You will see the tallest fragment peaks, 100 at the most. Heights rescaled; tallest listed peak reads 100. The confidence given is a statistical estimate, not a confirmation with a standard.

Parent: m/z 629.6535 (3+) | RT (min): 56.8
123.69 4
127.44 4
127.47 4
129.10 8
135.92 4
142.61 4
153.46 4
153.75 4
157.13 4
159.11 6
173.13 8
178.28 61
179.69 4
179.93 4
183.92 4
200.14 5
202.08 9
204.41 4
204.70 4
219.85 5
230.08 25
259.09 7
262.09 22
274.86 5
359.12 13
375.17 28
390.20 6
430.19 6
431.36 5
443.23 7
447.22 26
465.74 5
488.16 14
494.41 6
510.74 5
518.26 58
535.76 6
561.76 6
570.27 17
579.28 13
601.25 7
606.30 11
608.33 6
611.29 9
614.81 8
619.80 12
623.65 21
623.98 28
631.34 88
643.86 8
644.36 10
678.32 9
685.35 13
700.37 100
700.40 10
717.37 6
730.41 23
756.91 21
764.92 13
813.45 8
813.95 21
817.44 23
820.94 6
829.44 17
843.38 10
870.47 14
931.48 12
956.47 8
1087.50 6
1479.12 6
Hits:
1. NDEELKNLNSVLAGNEK (0.99)
Molecular formula: C78H131N23O31; Matched intensity: 53%; Backbone bonds with an ion: 12 of 16; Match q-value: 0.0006; Source protein: Arginase (rocF, P39138); Position in protein: 59-75
Marked peaks:
129.10 y1-H2O
202.08 a2
230.08 b2
259.09 int EE
359.12 b3
390.20 y3
430.19 y4-NH3
447.22 y4
488.16 b4
518.26 y5
535.76 b9^2
570.27 b10-H2O^2
579.28 b10^2
601.25 b5
619.80 b11-H2O^2
623.65 p-H2O^3
623.98 p-NH3^3
631.34 y6
643.86 y12^2
644.36 y12^2 isotope
685.35 b12^2
700.40 y13^2
730.41 y7
764.92 y14^2
817.44 y8
829.44 y15^2
843.38 b7
931.48 y9
956.47 b8

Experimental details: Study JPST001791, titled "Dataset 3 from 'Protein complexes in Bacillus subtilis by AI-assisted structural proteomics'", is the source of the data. Organism: Bacillus subtilis subsp. subtilis str. 168. Sample details: strain: 168; material: cells, soluble proteome; treatment: in-cell crosslinking with DSSO; extract: crosslinked peptides enriched by cation exchange and size exclusion chromatography. The digestion used trypsin. MS used: Orbitrap Fusion Lumos.